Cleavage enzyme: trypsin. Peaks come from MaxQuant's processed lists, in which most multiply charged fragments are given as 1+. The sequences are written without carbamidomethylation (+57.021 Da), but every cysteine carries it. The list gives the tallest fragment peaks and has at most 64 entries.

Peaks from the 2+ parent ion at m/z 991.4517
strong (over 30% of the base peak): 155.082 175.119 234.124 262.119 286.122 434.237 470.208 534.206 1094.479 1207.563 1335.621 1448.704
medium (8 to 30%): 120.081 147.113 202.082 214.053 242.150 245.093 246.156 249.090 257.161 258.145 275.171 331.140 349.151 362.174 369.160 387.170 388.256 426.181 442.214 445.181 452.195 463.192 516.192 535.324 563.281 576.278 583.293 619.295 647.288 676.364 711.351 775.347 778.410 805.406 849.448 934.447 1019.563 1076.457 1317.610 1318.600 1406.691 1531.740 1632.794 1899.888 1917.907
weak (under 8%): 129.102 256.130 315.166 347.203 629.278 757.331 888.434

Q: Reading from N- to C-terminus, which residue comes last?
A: Arginine, R.

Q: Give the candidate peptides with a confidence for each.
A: PGMTM(ox)IQICEELESTAR [0.99]

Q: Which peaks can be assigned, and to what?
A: y9 at 1094.479, y11 at 1335.621, y10 at 1207.563, b2 at 155.082, y12 at 1448.704, b5-CH4SO at 470.208, y4 at 434.237, b5 at 534.206, y1 at 175.119, b3 at 286.122, b4-H2O at 369.160, y13-CH4SO at 1531.740, y8 at 934.447, y7 at 805.406, y6 at 676.364, b4 at 387.170, y11-NH3 at 1318.600, internal TM(ox) at 249.090, a6 at 619.295, b6 at 647.288, b7 at 775.347, y5 at 563.281, y14-CH4SO at 1632.794, b5-H2O at 516.192, b7-CH4SO at 711.351, b6-CH4SO at 583.293, internal IQ at 242.150, y11-H2O at 1317.610, y2 at 246.156, internal TM(ox)I at 362.174, y3 at 347.203, b6-H2O at 629.278, b7-H2O at 757.331, b8 at 888.434

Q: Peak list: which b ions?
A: b2, b3, b4, b5, b6, b7 and b8.

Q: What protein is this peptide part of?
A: Methionine aminopeptidase 2 (LOC126911968, A0A9R0E1T7, Spodoptera frugiperda), residues 181 to 197; the same sequence is also encoded elsewhere (other genes: 2).

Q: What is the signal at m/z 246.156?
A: The peak at m/z 246.156 belongs to y2, i.e. the last 2 residues (AR), charge 1+.